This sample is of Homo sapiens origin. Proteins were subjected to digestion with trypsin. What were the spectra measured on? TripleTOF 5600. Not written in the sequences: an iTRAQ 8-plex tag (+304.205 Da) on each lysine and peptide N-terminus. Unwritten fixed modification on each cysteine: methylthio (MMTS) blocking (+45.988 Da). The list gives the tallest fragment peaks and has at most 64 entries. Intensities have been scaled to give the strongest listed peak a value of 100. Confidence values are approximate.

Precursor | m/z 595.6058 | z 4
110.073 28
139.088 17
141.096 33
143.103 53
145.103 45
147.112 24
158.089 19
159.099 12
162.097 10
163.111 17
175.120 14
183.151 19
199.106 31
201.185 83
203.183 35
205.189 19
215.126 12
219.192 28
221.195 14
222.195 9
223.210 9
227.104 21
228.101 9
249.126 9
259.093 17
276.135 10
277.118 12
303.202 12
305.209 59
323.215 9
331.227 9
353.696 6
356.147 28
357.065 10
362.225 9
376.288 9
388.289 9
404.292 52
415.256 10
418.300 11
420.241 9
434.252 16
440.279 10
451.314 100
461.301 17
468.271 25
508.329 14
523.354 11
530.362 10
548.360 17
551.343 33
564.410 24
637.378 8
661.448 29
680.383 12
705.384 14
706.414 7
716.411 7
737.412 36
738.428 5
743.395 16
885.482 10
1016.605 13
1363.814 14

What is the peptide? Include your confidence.
VFEGPPKPEEPLK
Confidence: 99%

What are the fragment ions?
451.314	y1
661.448	y3
331.227	y3 2+
1016.605	y6
551.343	b2
680.383	b3
737.412	b4
1363.814	b7
376.288	a1
523.354	a2
305.209	tag ion

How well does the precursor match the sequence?
The error is -1.5 ppm, given a calculated m/z of 595.6067.

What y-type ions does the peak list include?
y1, y3 and y6.